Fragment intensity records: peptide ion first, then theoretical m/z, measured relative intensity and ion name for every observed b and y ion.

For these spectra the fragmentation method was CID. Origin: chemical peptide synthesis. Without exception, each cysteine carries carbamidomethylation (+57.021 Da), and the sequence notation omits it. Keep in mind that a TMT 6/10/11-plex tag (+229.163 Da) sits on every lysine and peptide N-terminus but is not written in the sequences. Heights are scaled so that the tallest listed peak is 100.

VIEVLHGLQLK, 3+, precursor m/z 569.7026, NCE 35
924.583 2 = y6 / 920.577 4 = b6 / 787.524 49 = y5 / 783.518 48 = b5 / 730.502 13 = y4
689.935 4 = y10++ / 670.434 13 = b4 / 666.416 29 = b10++ / 617.418 36 = y3 / 609.874 51 = b9++
545.845 41 = b8++ / 519.337 3 = y7++ / 489.360 100 = y2 / 462.795 36 = y6++ / 460.792 47 = b6++
442.323 2 = b2 / 376.276 29 = y1 / 329.239 3 = b1 / 309.213 1 = y3++

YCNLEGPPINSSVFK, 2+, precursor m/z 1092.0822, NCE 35
1807.889 11 = b14 / 1790.931 4 = y14 / 1660.820 9 = b13 / 1630.900 2 = y13 / 1561.752 4 = b12
1516.857 7 = y12 / 1474.720 4 = b11 / 1403.773 20 = y11 / 1387.688 11 = b10 / 1274.731 96 = y10
1273.645 20 = b9 / 1217.709 53 = y9 / 1160.561 2 = b8 / 1120.656 16 = y8 / 1063.508 31 = b7
1023.604 9 = y7 / 966.455 67 = b6 / 910.520 67 = y6 / 909.434 100 = b5 / 796.477 18 = y5
780.391 38 = b4 / 758.932 2 = y12++ / 709.445 11 = y4 / 667.307 36 = b3 / 622.413 7 = y3
609.358 4 = y9++ / 553.264 7 = b2 / 523.344 29 = y2 / 393.234 7 = b1 / 376.276 16 = y1

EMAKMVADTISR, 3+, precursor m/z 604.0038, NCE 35
892.456 3 = y8 / 818.446 15 = b11++ / 774.930 12 = b10++ / 761.415 10 = y7 / 726.399 18 = y11++
718.388 20 = b9++ / 667.864 100 = b8++ / 662.347 8 = y6 / 660.879 7 = y10++ / 625.360 4 = y9++
610.351 6 = b7++ / 591.310 4 = y5 / 574.832 19 = b6++ / 561.290 8 = b3 / 525.298 21 = b5++
490.253 4 = b2 / 476.283 72 = y4 / 459.778 13 = b4++ / 446.731 2 = y8++ / 375.235 1 = y3
359.213 7 = b1 / 331.677 3 = y6++ / 262.151 1 = y2 / 175.119 2 = y1

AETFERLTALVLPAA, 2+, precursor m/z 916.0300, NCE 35
1573.915 18 = b12 / 1530.853 1 = y14 / 1460.831 10 = b11 / 1401.810 2 = y13 / 1361.763 4 = b10
1248.679 2 = b9 / 1177.641 1 = b8 / 1024.651 2 = y10 / 871.506 24 = b14++ / 835.988 11 = b13++
807.409 2 = b5 / 787.461 100 = b12++ / 765.930 2 = y14++ / 755.466 1 = y8 / 730.919 70 = b11++
681.385 26 = b10++ / 678.366 1 = b4 / 624.843 5 = b9++ / 589.324 1 = b8++ / 430.250 2 = b2
371.229 3 = y4

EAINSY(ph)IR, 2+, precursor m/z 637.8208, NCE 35
1100.523 65 = b7 / 987.439 32 = b6 / 916.429 100 = y7 / 845.392 55 = y6 / 744.409 29 = b5
732.308 66 = y5 / 657.377 70 = b4 / 618.265 29 = y4 / 543.334 80 = b3 / 531.233 12 = y3
430.250 77 = b2 / 359.213 81 = b1 / 288.203 7 = y2

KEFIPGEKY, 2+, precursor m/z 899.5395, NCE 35
1259.740 12 = b7 / 1211.651 10 = y8 / 1130.697 3 = b6 / 1082.608 10 = y7 / 976.623 50 = b4
935.540 8 = y6 / 863.539 34 = b3 / 822.456 100 = y5 / 809.003 24 = b8++ / 725.403 4 = y4
716.471 16 = b2 / 668.382 3 = y3 / 630.374 2 = b7++ / 587.428 14 = b1 / 539.339 15 = y2
488.815 1 = b4++

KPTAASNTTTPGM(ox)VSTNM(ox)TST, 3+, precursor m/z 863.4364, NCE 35
1258.529 6 = y12 / 1191.606 3 = b19++ / 1157.481 31 = y11 / 1141.082 7 = b18++ / 1067.564 10 = b17++
1010.543 8 = b16++ / 1003.407 1 = y9 / 960.019 7 = b15++ / 916.503 20 = b14++ / 793.451 4 = b12++
785.529 2 = b3 / 764.940 1 = b11++ / 757.303 9 = y7 / 716.414 100 = b10++ / 670.271 2 = y6
665.890 23 = b9++ / 615.366 4 = b8++ / 587.428 1 = b1 / 569.224 1 = y5 / 564.843 3 = b7++
507.821 1 = b6++ / 464.305 2 = b5++ / 455.181 1 = y4

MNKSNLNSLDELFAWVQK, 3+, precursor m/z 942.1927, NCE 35
1575.856 1 = b10 / 1564.857 1 = y11 / 1477.825 1 = y10 / 1460.830 1 = b9 / 1364.741 6 = y9
1260.714 2 = b7 / 1249.714 11 = y8 / 1232.684 4 = y17++ / 1225.151 10 = b17++ / 1175.662 1 = y16++
1161.122 30 = b16++ / 1146.671 4 = b6 / 1120.672 8 = y7 / 1111.588 28 = b15++ / 1033.586 2 = b5
1018.548 100 = b14++ / 1007.588 28 = y6 / 983.029 67 = b13++ / 919.544 5 = b4 / 909.495 92 = b12++
896.496 5 = y13++ / 860.519 36 = y5 / 852.953 71 = b11++ / 839.954 3 = y12++ / 832.512 3 = b3
789.482 52 = y4 / 788.432 75 = b10++ / 782.932 1 = y11++ / 739.416 4 = y10++ / 730.918 8 = b9++
682.874 1 = y9++ / 674.376 12 = b8++ / 630.860 8 = b7++ / 603.403 25 = y3 / 573.839 2 = b6++
517.297 3 = b5++ / 504.334 21 = y2 / 376.276 10 = y1 / 361.211 1 = b1

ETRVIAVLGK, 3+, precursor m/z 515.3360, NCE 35
1111.704 2 = b8 / 998.620 6 = b7 / 928.639 7 = y7 / 899.551 5 = b6 / 829.571 8 = y6
828.514 2 = b5 / 716.487 17 = y5 / 645.450 27 = y4 / 616.362 2 = b3 / 593.398 100 = y9++
584.866 11 = b9++ / 556.355 57 = b8++ / 546.381 66 = y3 / 542.874 13 = y8++ / 499.813 58 = b7++
464.823 3 = y7++ / 460.260 3 = b2 / 450.279 46 = b6++ / 433.297 99 = y2 / 415.289 8 = y6++
414.761 14 = b5++ / 376.276 13 = y1 / 359.213 28 = b1 / 358.219 8 = b4++ / 323.228 2 = y4++
308.684 31 = b3++ / 273.694 3 = y3++ / 188.642 2 = y1++

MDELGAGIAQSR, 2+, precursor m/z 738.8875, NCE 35
1302.656 13 = b11 / 1215.624 11 = b10 / 1116.564 28 = y11 / 1087.566 19 = b9 / 1016.528 34 = b8
1001.537 100 = y10 / 903.444 34 = b7 / 872.495 45 = y9 / 846.423 23 = b6 / 775.386 19 = b5
759.411 36 = y8 / 718.364 30 = b4 / 702.389 13 = y7 / 631.352 19 = y6 / 605.280 47 = b3
574.331 6 = y5 / 476.238 100 = b2 / 461.247 11 = y4 / 390.210 4 = y3 / 361.211 15 = b1

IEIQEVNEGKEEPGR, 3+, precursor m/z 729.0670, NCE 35
1343.712 1 = y10 / 1244.643 3 = y9 / 1184.636 8 = b8 / 1130.600 1 = y8 / 1055.593 3 = b7
1006.041 21 = b14++ / 1001.558 5 = y7 / 977.530 1 = b13++ / 941.551 7 = b6 / 929.004 100 = b12++
921.973 13 = y14++ / 864.483 40 = b11++ / 857.452 21 = y13++ / 842.482 23 = b5 / 800.910 6 = y12++
799.961 10 = b10++ / 736.881 2 = y11++ / 713.440 9 = b4 / 672.359 28 = y10++ / 622.825 5 = y9++
587.278 2 = y5 / 585.381 9 = b3 / 565.804 4 = y8++ / 501.283 15 = y7++ / 472.297 16 = b2
458.236 9 = y4 / 343.254 6 = b1 / 329.193 33 = y3